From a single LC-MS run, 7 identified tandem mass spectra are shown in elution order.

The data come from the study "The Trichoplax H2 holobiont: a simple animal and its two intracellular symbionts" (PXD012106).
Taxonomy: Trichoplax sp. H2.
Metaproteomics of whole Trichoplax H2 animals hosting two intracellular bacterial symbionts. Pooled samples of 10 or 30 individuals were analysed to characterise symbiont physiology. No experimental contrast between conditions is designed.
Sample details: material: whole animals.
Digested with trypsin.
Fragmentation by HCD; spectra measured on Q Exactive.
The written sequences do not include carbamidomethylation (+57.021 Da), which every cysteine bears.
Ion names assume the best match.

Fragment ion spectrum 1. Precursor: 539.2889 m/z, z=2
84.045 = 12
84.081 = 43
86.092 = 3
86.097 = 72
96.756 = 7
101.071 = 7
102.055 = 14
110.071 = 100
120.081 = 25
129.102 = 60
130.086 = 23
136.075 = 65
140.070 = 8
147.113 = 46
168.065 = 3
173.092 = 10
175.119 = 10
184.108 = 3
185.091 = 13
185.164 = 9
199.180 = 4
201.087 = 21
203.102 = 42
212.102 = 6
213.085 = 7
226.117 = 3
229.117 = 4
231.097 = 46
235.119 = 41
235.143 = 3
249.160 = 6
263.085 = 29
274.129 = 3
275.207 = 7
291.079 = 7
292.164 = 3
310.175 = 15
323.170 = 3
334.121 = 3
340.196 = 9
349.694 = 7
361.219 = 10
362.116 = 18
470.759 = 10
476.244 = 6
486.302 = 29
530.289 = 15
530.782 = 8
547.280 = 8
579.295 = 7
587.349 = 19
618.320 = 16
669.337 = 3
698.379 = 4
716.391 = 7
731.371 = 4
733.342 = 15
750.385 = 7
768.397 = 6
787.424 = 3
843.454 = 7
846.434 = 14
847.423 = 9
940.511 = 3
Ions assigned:
y1 +K 147.11
y2 +Y 310.18
y7 843.45
y8 +P 940.51
y8++ 470.76
b2 +HP 235.12
b6 669.34
b7 +V 768.40
y1-H2O 129.10
y1-NH3 130.09
y2-H2O 292.16
b7-H2O 750.39
precursor-H2O++ 530.29
precursor-NH3++ 530.78
int PS 185.09
imm(K-NH3) 84.08
imm(L/I) 86.10
imm(H) 110.07
imm(Y) 136.08
ID: HPSLYAVYK
Confidence: secure, 99%
Mods: none
Cleavages seen: 5 of 8
Protein match: glutathione transferase (TRIADDRAFT_63816, B3RU75)
Precursor neutral mass: 1076.563 Da
Stretches of unproven order: S3-A6

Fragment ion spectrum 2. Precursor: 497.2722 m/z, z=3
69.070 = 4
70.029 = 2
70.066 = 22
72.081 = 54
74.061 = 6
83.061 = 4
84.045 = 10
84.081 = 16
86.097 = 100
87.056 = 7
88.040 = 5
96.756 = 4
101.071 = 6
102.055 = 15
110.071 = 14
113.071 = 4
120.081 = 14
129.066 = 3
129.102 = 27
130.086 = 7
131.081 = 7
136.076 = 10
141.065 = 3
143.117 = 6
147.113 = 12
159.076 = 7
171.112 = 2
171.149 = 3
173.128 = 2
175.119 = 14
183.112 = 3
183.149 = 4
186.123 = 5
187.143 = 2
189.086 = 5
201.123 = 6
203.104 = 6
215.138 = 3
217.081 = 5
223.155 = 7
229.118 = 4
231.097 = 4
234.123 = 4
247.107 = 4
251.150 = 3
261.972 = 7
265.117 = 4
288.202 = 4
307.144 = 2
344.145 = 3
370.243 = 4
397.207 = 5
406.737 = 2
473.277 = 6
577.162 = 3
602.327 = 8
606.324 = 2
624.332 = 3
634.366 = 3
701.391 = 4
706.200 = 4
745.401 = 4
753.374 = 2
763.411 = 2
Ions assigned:
y1 +K 147.11
y1++ 74.06
y3 +SY 397.21
y5 +QV 624.33
y6 +E 753.37
b2 +AG 129.07
b4 +KL 370.24
y1-H2O 129.10
y1-NH3 130.09
y5-H2O 606.32
b3-H2O++ 120.08
a2 101.07
precursor++ 745.40
int GK 186.12
int VE-CO 201.12
int VE 229.12
imm(P) 70.07
imm(V) 72.08
imm(E-H2O) 84.05
imm(K-NH3) 84.08
imm(L/I) 86.10
imm(N) 87.06
imm(E) 102.06
imm(Y) 136.08
ID: AGKLPGNVEQVSYK
Confidence: probable, 90%
Mods: none
Cleavages seen: 6 of 13
Protein match: Adenine phosphoribosyltransferase (TRIADDRAFT_23778, B3RVF1)
Precursor neutral mass: 1488.795 Da
Stretches of unproven order: A1-G2, K3-L4, P5-V8, Q10-V11, S12-Y13

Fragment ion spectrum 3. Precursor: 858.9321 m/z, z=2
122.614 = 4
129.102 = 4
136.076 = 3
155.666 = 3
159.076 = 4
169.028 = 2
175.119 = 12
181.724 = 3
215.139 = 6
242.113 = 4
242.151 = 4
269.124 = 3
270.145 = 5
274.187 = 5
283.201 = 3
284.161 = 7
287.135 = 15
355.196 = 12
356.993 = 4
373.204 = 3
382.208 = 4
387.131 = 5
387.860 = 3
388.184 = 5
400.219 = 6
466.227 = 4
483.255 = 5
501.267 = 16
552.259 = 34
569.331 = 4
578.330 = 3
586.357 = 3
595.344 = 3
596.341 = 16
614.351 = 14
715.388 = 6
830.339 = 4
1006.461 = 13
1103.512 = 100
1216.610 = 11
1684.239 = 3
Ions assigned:
y1 +R 175.12
y2 +V 274.19
y9 1006.46
y10 +P 1103.51
y10++ 552.26
b2 +LT 215.14
b4 +SA 373.20
b5 +Q 501.27
b6 +L 614.35
b3-H2O 284.16
b4-H2O 355.20
b5-H2O 483.26
b6-H2O 596.34
a6 586.36
int SA 159.08
int QL 242.15
int SAQ-H2O 269.12
int SAQ 287.14
int TSAQ 388.18
int SAQL 400.22
ID: LTSAQLPPTGTSCEVR
Confidence: probable, 90%
Mods: only the fixed ones
Cleavages seen: 7 of 15
Protein match: MAM domain-containing protein (TRIADDRAFT_59475, B3S5U1)
Precursor neutral mass: 1715.850 Da
Stretches of unproven order: L1-T2, S3-A4, P8-E14

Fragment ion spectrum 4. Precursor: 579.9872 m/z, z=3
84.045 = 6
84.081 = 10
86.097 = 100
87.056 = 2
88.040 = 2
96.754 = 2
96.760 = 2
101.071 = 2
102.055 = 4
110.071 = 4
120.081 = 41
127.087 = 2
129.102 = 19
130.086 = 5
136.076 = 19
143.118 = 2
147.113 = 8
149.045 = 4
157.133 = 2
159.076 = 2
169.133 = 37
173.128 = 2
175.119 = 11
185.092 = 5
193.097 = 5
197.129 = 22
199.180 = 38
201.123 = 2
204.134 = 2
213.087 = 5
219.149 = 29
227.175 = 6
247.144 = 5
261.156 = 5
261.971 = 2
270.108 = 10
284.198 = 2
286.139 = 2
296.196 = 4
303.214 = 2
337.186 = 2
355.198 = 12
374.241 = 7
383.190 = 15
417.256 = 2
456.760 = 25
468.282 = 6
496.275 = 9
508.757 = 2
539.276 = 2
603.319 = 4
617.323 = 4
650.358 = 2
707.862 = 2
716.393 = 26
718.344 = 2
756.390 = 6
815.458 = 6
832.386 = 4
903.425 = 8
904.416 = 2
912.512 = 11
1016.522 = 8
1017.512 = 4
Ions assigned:
y1 +R 175.12
y2 +K 303.21
y3 +N 417.26
y5 +AD 603.32
y6 +D 718.34
y7 +N 832.39
y8 +A 903.43
y9++ +I 508.76
y12++ +GLI 650.36
y13++ +D 707.86
y14++ +P 756.39
b2 +II 227.18
b5 +PDG 496.28
a2 199.18
a5 468.28
int PDG 270.11
int GLI 284.20
int DGL 286.14
int IPDG 383.19
imm(K-NH3) 84.08
imm(L/I) 86.10
imm(N) 87.06
imm(D) 88.04
ID: IIPDGLIIANDADNKR
Confidence: secure, 99%
Mods: none
Cleavages seen: 12 of 15
Protein match: tRNA (cytosine(34)-C(5))-methyltransferase (TRIADDRAFT_19981, B3RJG2)
Precursor neutral mass: 1736.940 Da
Stretches of unproven order: A12-D13
Further peaks fit a co-eluting peptide: FVPVVQDLGGK (2+, m/z 579.83): y1 147.11, y2 204.13, b2 247.14, y3 261.16, y4 374.24, y6 617.32, y7 716.39, y8 815.46, y9 912.51

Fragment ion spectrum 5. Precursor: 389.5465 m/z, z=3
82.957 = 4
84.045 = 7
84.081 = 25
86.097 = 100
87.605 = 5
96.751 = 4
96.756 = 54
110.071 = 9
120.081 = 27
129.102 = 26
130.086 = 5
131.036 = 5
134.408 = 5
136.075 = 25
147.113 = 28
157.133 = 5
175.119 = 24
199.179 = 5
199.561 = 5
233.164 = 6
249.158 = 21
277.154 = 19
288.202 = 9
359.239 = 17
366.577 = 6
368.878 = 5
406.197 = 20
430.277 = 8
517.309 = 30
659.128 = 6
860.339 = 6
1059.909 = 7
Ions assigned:
y1 +R 175.12
y2 +I 288.20
y3 +A 359.24
y4 +A 430.28
y5 +S 517.31
b2 +YI 277.15
b3 +E 406.20
a2 249.16
imm(E-H2O) 84.05
imm(L/I) 86.10
imm(Y) 136.08
ID: YIEMISAAIR
Confidence: secure, 99%
Mods: none
Cleavages seen: 7 of 9
Protein match: H15 domain-containing protein (TRIADDRAFT_53828, B3RQA0)
Precursor neutral mass: 1165.618 Da
Stretches of unproven order: Y1-I2, M4-I5

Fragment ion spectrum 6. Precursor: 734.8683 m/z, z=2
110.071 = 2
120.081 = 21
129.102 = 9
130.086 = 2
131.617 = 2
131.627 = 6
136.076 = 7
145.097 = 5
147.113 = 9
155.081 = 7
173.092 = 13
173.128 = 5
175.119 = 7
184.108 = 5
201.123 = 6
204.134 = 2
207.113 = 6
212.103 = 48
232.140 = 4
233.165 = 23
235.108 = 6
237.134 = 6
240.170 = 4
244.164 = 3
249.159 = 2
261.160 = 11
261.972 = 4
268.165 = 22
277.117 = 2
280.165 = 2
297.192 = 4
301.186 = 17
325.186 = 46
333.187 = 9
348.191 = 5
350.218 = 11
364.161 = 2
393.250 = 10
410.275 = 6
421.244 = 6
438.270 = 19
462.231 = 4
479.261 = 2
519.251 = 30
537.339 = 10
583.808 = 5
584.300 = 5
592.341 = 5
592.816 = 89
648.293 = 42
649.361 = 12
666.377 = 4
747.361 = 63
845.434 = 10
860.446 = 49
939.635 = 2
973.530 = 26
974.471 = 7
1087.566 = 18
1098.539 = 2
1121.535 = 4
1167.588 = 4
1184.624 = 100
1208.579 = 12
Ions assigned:
y1 +K 147.11
y2 +G 204.13
y3 +P 301.19
y8 845.43
y9 +E 974.47
y10 +F 1121.54
y11 +S 1208.58
b2 +LF 261.16
b3 +S 348.19
y1-H2O 129.10
y1-NH3 130.09
a2 233.17
imm(F) 120.08
ID: LFSFESSLQEPGK
Confidence: probable, 90%
Mods: none
Cleavages seen: 7 of 12
Protein match: Heat shock protein 75 kDa, mitochondrial (TRIADDRAFT_25786, B3RX84)
Precursor neutral mass: 1467.722 Da
Stretches of unproven order: L1-F2, S6-E10

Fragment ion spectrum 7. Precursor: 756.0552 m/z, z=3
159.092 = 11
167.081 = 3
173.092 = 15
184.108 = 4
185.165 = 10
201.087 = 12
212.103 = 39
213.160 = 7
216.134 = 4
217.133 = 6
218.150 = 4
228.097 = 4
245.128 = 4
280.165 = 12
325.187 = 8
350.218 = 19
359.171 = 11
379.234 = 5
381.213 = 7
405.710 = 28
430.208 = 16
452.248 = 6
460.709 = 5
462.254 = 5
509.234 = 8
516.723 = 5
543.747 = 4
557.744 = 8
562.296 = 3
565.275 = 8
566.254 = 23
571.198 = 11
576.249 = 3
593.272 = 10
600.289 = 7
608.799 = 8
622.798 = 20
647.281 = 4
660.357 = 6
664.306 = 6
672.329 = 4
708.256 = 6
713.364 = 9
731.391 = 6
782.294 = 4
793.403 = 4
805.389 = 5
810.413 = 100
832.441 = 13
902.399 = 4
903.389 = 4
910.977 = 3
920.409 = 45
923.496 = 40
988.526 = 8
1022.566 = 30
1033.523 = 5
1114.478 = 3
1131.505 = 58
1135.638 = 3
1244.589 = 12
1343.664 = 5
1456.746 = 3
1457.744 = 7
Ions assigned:
y2 +AK 218.15
y3 +Y 381.21
y4 +A 452.25
y6 +FN 713.36
y7 +P 810.41
y7++ 405.71
y8 +L 923.50
y8++ 462.25
y9 +V 1022.57
y13++ 731.39
b2 +VL 213.16
b3 +H 350.22
b5 +PD 562.30
b7 +EN 805.39
b8 +D 920.41
b8++ 460.71
b9++ +P 509.23
b10 +N 1131.51
b10++ 566.25
b11 +I 1244.59
b11++ 622.80
b12 +V 1343.66
b12++ 672.33
b13 +L 1456.75
b8-H2O 902.40
b8-NH3 903.39
b10-NH3 1114.48
b10-NH3++ 557.74
a2 185.17
int PN-CO 184.11
int PN 212.10
int PF-CO 217.13
int PF 245.13
int PNI 325.19
int PFN 359.17
int PFNA 430.21
int PDEND 571.20
int PFNAY 593.27
int PFNAYA 664.31
ID: VLHPDENDPNIVLPFNAYAK
Confidence: secure, 99%
Mods: none
Cleavages seen: 14 of 19
Protein match: glutamate carboxypeptidase II (TRIADDRAFT_64334, B3SAI0)
Precursor neutral mass: 2265.144 Da
Stretches of unproven order: V1-L2, P4-D5, E6-N7, F15-N16, A19-K20